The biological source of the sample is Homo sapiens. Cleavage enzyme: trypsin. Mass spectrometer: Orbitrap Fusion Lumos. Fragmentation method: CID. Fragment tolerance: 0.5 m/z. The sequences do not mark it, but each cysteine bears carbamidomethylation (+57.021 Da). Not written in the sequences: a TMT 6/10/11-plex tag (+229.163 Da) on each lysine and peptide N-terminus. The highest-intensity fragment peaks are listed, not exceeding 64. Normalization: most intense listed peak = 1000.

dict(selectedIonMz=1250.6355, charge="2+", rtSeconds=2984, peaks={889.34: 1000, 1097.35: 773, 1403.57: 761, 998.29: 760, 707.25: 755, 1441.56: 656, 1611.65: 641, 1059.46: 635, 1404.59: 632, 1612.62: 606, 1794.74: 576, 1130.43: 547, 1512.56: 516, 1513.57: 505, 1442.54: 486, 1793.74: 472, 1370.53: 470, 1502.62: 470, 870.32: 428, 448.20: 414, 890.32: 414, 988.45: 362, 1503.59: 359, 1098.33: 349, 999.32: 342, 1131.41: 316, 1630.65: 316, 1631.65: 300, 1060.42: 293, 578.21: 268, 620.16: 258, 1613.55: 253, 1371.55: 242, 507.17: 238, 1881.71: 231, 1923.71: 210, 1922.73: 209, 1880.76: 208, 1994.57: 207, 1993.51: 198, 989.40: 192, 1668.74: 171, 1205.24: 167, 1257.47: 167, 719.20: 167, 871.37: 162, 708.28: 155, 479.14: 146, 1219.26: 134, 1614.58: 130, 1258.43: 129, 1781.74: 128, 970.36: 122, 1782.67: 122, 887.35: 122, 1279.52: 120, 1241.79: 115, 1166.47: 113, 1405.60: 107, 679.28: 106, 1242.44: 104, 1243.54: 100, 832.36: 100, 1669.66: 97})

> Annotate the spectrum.
448.20 [y3 +LCR] | 620.16 [y5 +GD] | 719.20 [y6 +V] | 832.36 [y7 +L] | 889.34 [y8 +G] | 988.45 [y9 +V] | 1059.46 [y10 +A] | 1130.43 [y11 +A] | 1243.54 [y12 +L] | 1403.57 [y13 +C] | 1502.62 [y14 +V] | 1630.65 [y15 +Q] | 1793.74 [y16 +Y] | 1922.73 [y17 +E] | 507.17 [b2 +NY] | 578.21 [b3 +A] | 707.25 [b4 +E] | 870.32 [b5 +Y] | 998.29 [b6 +Q] | 1097.35 [b7 +V] | 1257.47 [b8 +C] | 1370.53 [b9 +L] | 1441.56 [b10 +A] | 1512.56 [b11 +A] | 1611.65 [b12 +V] | 1668.74 [b13 +G] | 1781.74 [b14 +L] | 1880.76 [b15 +V] | 479.14 [a2] | 679.28 [a4] | 970.36 [a6 or y9-H2O] | 1241.79 [precursor-H2O^2+] | 1242.44 [precursor-NH3^2+] | 708.28 [b4 iso1] | 871.37 [b5 iso1] | 890.32 [y8 iso1] | 989.40 [y9 iso1] | 999.32 [b6 iso1] | 1060.42 [y10 iso1] | 1098.33 [b7 iso1] | 1131.41 [y11 iso1] | 1258.43 [b8 iso1] | 1371.55 [b9 iso1] | 1404.59 [y13 iso1] | 1442.54 [b10 iso1] | 1503.59 [y14 iso1] | 1513.57 [b11 iso1] | 1612.62 [b12 iso1] | 1631.65 [y15 iso1] | 1669.66 [b13 iso1] | 1782.67 [b14 iso1] | 1794.74 [y16 iso1] | 1881.71 [b15 iso1] | 1923.71 [y17 iso1]

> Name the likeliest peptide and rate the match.
NYAEYQVCLAAVGLVGDLCR
Match confidence: 0.99

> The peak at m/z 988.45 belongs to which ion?
The ion at m/z 988.45 is y9, corresponding to the last 9 residues (VGLVGDLCR), charge 1+.

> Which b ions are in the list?
b2, b3, b4, b5, b6, b7, b8, b9, b10, b11, b12, b13, b14 and b15.

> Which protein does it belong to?
Importin subunit beta-1 (KPNB1, Q14974), residues 660 to 679.